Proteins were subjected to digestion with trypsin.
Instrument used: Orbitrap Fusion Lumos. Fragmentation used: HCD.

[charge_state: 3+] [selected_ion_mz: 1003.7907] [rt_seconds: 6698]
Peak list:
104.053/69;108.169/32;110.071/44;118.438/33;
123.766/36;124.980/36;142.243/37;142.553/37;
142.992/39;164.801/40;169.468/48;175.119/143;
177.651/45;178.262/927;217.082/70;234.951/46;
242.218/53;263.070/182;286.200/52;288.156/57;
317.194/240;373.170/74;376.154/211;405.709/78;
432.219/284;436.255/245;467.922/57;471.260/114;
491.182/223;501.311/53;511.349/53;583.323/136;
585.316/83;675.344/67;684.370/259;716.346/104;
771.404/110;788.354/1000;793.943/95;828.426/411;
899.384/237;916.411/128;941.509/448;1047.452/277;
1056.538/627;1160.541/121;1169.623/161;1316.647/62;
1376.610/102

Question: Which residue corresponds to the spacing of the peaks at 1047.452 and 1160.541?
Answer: The interval measures 113.089 and matches leucine or isoleucine (L/I), residue mass 113.084.

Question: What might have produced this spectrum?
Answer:
- [+304.2071]-MFTSGIDLM[+15.9949]DMASELMQPSGDDAAR (95%)

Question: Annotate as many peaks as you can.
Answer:
788.354 → y8
1056.538 → b7
941.509 → b6
828.426 → b5
432.219 → y4
1047.452 → y10
684.370 → b3
436.255 → b1
317.194 → y3
899.384 → y9-NH3
491.182 → int. DLM[+15.9949]D
376.154 → int. DLM[+15.9949]
263.070 → int. M[+15.9949]D
1169.623 → b8
175.119 → y1
583.323 → b2
916.411 → y9
1160.541 → y11
771.404 → b4
1376.610 → y13
373.170 → int. SGID
217.082 → int. SE
104.053 → imm. M
1316.647 → b9

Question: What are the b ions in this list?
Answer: b1, b2, b3, b4, b5, b6, b7, b8 and b9.